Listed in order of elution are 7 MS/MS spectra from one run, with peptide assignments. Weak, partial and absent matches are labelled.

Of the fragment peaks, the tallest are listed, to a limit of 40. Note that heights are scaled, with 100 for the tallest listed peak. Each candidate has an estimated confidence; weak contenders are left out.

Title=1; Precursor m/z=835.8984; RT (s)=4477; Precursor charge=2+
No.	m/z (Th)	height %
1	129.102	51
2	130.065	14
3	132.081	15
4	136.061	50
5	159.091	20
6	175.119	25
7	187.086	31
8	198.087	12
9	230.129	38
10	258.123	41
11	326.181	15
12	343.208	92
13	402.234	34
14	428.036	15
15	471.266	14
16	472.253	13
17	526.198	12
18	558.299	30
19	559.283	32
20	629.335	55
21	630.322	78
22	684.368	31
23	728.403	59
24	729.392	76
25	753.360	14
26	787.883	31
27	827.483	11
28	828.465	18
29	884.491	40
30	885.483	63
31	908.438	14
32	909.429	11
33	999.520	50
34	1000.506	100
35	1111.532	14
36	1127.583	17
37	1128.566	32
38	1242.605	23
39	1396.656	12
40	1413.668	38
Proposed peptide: AWGNNQDGVVASQ[Deamidated]PAR (prob. 75%) or AWGNNQ[Deamidated]DGVVASQPAR (prob. 10%) or AWGNN[Deamidated]QDGVVASQPAR (prob. 5%)
The doubt is over which residue is modified.
Labelled peaks (best match):
m/z 159.091: immonium W
m/z 175.119: y1
m/z 230.129: a2
m/z 258.123: b2
m/z 326.181: y3-NH3
m/z 343.208: y3
m/z 472.253: y4
m/z 526.198: b5-NH3
m/z 559.283: y5
m/z 630.322: y6
m/z 729.392: y7
m/z 828.465: y8
m/z 885.483: y9
m/z 1000.506: y10
m/z 1111.532: y11-NH3
m/z 1128.566: y11
m/z 1242.605: y12
m/z 1396.656: y14-NH3
m/z 1413.668: y14

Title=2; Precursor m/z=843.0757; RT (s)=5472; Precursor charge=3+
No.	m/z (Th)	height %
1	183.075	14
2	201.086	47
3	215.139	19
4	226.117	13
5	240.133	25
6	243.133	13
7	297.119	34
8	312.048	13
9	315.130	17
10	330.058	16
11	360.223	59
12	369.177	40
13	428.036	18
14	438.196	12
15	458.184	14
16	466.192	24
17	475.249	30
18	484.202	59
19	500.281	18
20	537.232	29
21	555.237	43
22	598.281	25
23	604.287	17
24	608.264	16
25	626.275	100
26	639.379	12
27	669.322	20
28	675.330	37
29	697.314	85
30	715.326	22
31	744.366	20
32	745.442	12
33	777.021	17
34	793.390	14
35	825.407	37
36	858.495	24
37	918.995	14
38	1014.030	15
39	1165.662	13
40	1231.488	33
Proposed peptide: EANAN[Deamidated]GS[Phospho]SPEPVKAVEARPPGLQK (prob. 55%) or EANANGSS[Phospho]PEPVKAVEARPPGLQK at M+1 (prob. 25%) or EANANGS[Phospho]SPEPVKAVEARPPGLQK at M+1 (prob. 5%) or none of these (prob. 15%)
Labelled peaks (best match):
m/z 183.075: b2-H2O
m/z 201.086: b2
m/z 297.119: b3-H2O
m/z 315.130: b3
m/z 639.379: y6
m/z 745.442: y14++
m/z 858.495: y16++
m/z 1014.030: y19++
m/z 1165.662: y11

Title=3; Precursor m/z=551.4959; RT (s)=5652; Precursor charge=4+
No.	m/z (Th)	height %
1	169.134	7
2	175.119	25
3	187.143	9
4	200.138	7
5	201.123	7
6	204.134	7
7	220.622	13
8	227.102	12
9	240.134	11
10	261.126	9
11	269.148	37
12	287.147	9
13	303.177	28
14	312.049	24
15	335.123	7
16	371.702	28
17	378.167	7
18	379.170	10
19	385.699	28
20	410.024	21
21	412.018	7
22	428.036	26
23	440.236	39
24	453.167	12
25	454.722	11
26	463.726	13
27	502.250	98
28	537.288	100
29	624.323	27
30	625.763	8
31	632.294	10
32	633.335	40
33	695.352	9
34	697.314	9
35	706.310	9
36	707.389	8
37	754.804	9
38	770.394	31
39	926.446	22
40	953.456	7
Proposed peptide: FRLSEHSS[Phospho]PEEEASPHQR (prob. 80%) or FRLSEHS[Phospho]SPEEEASPHQR (prob. 20%)
The doubt is over which residue is modified.
Labelled peaks (best match):
m/z 175.119: y1
m/z 201.123: int LS
m/z 220.622: y3++
m/z 227.102: int PE
m/z 269.148: y4++
m/z 287.147: b2-NH3
m/z 303.177: y2
m/z 385.699: b6++
m/z 440.236: y3
m/z 463.726: b8-H3PO4++
m/z 537.288: y4
m/z 624.323: y5
m/z 625.763: b10++
m/z 633.335: b5
m/z 695.352: y6
m/z 754.804: b12++
m/z 770.394: b6
m/z 926.446: b8-H3PO4

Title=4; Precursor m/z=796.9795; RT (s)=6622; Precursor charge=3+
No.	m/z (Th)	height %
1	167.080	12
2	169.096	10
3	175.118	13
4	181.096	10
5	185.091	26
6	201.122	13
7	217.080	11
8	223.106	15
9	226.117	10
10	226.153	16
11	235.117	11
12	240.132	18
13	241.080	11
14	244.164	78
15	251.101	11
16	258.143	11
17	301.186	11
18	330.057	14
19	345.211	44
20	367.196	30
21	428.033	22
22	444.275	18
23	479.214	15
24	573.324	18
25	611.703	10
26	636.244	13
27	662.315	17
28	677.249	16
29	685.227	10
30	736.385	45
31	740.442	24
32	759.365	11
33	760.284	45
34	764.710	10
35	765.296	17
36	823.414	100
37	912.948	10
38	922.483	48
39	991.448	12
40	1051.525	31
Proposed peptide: SPLS[Phospho]PDT[Phospho]PS[Phospho]SEEVSYEVTPK (prob. 45%) or SPLS[Phospho]PDT[Phospho]PSS[Phospho]EEVSYEVTPK (prob. 30%) or S[Phospho]PLSPDT[Phospho]PS[Phospho]SEEVSYEVTPK (prob. 10%) or S[Phospho]PLSPDT[Phospho]PSS[Phospho]EEVSYEVTPK (prob. 5%)
The doubt is over which residue is modified.
Labelled peaks (best match):
m/z 167.080: b2-H2O
m/z 185.091: b2
m/z 201.122: int VT
m/z 217.080: int SE
m/z 223.106: int SY-CO
m/z 226.153: y2-H2O
m/z 244.164: y2
m/z 251.101: int SY
m/z 345.211: y3
m/z 367.196: b4-H3PO4
m/z 444.275: y4
m/z 479.214: int EVSY
m/z 573.324: y5
m/z 677.249: b6
m/z 736.385: y6
m/z 760.284: b7-H3PO4
m/z 823.414: y7
m/z 922.483: y8
m/z 1051.525: y9

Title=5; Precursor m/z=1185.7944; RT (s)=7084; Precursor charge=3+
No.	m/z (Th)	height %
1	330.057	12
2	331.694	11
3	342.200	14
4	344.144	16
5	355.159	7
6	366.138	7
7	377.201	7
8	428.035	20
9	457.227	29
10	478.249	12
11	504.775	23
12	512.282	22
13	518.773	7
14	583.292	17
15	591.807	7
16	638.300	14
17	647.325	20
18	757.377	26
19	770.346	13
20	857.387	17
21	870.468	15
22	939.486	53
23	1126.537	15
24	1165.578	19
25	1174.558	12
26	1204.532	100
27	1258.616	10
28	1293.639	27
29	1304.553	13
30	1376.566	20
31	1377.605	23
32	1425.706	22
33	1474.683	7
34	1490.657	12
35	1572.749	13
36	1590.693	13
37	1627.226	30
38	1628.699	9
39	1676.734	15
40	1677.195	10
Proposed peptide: LLDDIS[Phospho]NGYDDS[Phospho]EDGGHTLGDPSYSYETTEK at M+2 (prob. 40%) or LLDDIS[Phospho]N[Deamidated]GY[Phospho]DDSEDGGHTLGDPSYSYETTEK at M+1 (prob. 15%) or LLDDISNGY[Phospho]DDS[Phospho]EDGGHTLGDPSYSYETTEK at M+2 (prob. 10%) or LLDDIS[Phospho]NGY[Phospho]DDSEDGGHTLGDPSYSYETTEK at M+2 (prob. 10%) or none of these (prob. 25%)
Labelled peaks (best match):
m/z 342.200: b3
m/z 344.144: int LDD
m/z 377.201: y3
m/z 457.227: b4
m/z 478.249: y4
m/z 770.346: y6
m/z 857.387: y7
m/z 1204.532: y10
m/z 1376.566: y12
m/z 1590.693: y14

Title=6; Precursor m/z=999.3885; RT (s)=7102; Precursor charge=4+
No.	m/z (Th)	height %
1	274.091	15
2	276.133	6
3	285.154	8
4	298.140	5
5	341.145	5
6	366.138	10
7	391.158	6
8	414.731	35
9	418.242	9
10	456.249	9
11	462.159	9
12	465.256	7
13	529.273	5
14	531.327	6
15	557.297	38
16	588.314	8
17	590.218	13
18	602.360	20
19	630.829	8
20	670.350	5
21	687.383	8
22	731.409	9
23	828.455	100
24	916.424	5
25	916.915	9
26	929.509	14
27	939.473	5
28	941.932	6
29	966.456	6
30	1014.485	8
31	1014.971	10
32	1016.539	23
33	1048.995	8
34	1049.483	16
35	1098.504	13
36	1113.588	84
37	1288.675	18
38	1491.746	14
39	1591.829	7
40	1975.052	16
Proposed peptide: not identified

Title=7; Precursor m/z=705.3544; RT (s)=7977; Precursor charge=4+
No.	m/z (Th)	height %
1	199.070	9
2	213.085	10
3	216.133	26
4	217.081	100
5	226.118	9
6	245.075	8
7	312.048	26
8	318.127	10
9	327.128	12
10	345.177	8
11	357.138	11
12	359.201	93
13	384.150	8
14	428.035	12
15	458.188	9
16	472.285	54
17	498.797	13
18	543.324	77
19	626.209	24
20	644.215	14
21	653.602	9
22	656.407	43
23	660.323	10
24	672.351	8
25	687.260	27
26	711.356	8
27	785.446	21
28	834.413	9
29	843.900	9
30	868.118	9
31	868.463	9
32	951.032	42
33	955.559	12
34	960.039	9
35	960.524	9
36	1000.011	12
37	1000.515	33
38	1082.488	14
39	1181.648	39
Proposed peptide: TDTGTESKPQGVIRS[Phospho]PQGLELALPSR at M+1 (prob. 35%) or TDTGT[Phospho]ESKPQGVIRSPQ[Deamidated]GLELALPSR (prob. 35%) or TDTGTES[Phospho]KPQGVIRSPQGLELALPSR at M+1 (prob. 10%) or none of these (prob. 20%)
Labelled peaks (best match):
m/z 199.070: b2-H2O
m/z 216.133: int SK
m/z 217.081: b2
m/z 226.118: int PQ
m/z 318.127: b3
m/z 345.177: int ESK
m/z 357.138: b4-H2O
m/z 359.201: y3
m/z 458.188: b5-H2O
m/z 472.285: y4
m/z 543.324: y5
m/z 656.407: y6
m/z 785.446: y7
m/z 955.559: y9

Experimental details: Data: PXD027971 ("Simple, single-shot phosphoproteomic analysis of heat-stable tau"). Organisms in this study: Macaca mulatta and Rattus norvegicus. Recorded for this sample: material: dorsolateral prefrontal cortex; time: 28.6 years of age; age group: aged; extract: heat-stable fraction, TiO2 phosphopeptide enrichment. Cleavage enzyme: trypsin. Which instrument? Q Exactive.